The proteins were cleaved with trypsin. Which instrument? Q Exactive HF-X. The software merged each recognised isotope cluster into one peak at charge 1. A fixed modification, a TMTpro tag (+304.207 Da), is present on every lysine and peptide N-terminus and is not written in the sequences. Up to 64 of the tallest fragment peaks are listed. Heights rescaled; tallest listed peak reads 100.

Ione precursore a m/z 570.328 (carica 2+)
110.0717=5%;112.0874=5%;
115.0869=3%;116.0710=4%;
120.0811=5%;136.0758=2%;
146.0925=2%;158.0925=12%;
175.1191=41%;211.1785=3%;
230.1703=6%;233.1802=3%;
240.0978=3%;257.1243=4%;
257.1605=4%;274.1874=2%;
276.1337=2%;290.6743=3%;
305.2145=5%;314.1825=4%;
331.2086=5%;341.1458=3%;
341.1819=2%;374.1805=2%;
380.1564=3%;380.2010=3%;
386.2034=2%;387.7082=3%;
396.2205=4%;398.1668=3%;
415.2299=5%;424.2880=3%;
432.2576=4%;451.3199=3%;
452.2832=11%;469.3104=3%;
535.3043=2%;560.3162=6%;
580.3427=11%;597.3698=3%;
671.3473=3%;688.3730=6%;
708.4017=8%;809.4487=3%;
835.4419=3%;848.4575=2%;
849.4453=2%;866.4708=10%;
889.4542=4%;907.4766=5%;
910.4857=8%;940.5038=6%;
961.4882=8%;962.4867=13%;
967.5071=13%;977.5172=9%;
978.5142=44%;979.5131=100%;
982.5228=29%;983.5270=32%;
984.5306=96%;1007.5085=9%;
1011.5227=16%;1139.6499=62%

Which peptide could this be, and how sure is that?
FQQTGVR
Certainty: confident

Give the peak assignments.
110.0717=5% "?";112.0874=5% "imm R-NH3";
115.0869=3% "?";116.0710=4% "?";
120.0811=5% "imm F";136.0758=2% "?";
146.0925=2% "?";158.0925=12% "y1-NH3";
175.1191=41% "y1";211.1785=3% "?";
230.1703=6% "?";233.1802=3% "?";
240.0978=3% "?";257.1243=4% "?";
257.1605=4% "y2-NH3";274.1874=2% "y2";
276.1337=2% "?";290.6743=3% "?";
305.2145=5% "whole tag";314.1825=4% "y3-NH3";
331.2086=5% "y3";341.1458=3% "?";
341.1819=2% "?";374.1805=2% "?";
380.1564=3% "?";380.2010=3% "?";
386.2034=2% "int. QTGV";387.7082=3% "?";
396.2205=4% "?";398.1668=3% "?";
415.2299=5% "y4-NH3";424.2880=3% "a1";
432.2576=4% "y4";451.3199=3% "?";
452.2832=11% "b1";469.3104=3% "?";
535.3043=2% "?";560.3162=6% "y5";
580.3427=11% "b2";597.3698=3% "?";
671.3473=3% "y6-NH3";688.3730=6% "y6";
708.4017=8% "b3";809.4487=3% "b4";
835.4419=3% "?";848.4575=2% "b5-H2O";
849.4453=2% "b5-NH3";866.4708=10% "b5";
889.4542=4% "?";907.4766=5% "?";
910.4857=8% "?";940.5038=6% "?";
961.4882=8% "?";962.4867=13% "?";
967.5071=13% "?";977.5172=9% "?";
978.5142=44% "?";979.5131=100% "?";
982.5228=29% "?";983.5270=32% "?";
984.5306=96% "?";1007.5085=9% "?";
1011.5227=16% "?";1139.6499=62% "p"

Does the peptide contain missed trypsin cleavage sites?
Missed cleavages: none.

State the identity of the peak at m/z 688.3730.
m/z 688.3730 is due to y6, that is, the last 6 residues (QQTGVR), charge 1+.

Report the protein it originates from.
Phosphoglucomutase-1 (PGM1, P36871), residues 323 to 329.

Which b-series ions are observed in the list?
b1, b2, b3, b4 and b5.